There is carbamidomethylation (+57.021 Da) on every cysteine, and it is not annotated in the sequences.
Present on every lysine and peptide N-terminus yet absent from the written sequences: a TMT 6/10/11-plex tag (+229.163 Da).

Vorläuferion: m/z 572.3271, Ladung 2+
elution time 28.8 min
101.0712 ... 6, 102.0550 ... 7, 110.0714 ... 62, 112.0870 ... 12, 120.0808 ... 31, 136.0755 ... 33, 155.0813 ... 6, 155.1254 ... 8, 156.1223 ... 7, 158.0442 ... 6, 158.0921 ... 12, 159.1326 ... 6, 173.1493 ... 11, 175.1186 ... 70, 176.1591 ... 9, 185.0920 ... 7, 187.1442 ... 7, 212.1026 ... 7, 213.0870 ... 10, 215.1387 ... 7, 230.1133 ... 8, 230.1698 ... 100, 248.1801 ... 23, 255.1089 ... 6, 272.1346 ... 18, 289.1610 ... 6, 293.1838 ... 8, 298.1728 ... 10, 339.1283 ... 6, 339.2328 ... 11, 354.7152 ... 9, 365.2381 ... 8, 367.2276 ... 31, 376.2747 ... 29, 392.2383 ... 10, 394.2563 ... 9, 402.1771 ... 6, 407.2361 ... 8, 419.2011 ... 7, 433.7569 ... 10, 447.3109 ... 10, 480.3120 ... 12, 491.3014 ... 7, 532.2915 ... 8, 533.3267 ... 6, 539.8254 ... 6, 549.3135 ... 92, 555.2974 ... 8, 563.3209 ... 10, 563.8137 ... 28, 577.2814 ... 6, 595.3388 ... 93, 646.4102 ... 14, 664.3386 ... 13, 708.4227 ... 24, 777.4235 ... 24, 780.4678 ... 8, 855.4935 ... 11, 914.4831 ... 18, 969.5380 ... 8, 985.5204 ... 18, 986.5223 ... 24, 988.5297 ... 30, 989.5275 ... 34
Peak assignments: whole tag at 230.1698; b3+ at 595.3388; y4+ at 549.3135; y1+ at 175.1186; imm(H) at 110.0714; b1+ at 367.2276; imm(F) at 120.0808; precursor-NH3++ at 563.8137; b4+ at 708.4227; y6+ at 777.4235; y2-NH3+ at 272.1346; y5+ at 664.3386; b2+ at 480.3120; y1-NH3+ at 158.0921; imm(R-NH3) at 112.0870; a1+ at 339.2328; b5+ at 855.4935; precursor-H2O++ at 563.3209; b4++ at 354.7152; b6+ at 969.5380; y4-NH3+ at 532.2915; y3-NH3+ at 419.2011; y2+ at 289.1610
Likeliest peptide: HLDIFNR (confidence 99%)
PTMs: only the fixed ones; Mass error: -0.2 ppm; Backbone bonds with an ion: 6 of 6; From protein: pre-crRNA processing endonuclease (cas5c, A0ABX6NI09); Protein positions: 132-138; Observed mass: 1142.640 Da

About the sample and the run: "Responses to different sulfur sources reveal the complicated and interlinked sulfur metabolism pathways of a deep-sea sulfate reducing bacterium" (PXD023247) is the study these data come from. Biological source: Oceanidesulfovibrio marinus. Conditions of this sample: run type: fraction series; strain: CS1; material: cells. Digestion protease: trypsin. Mass spectrometer: Q Exactive Plus. Fragmentation method: HCD.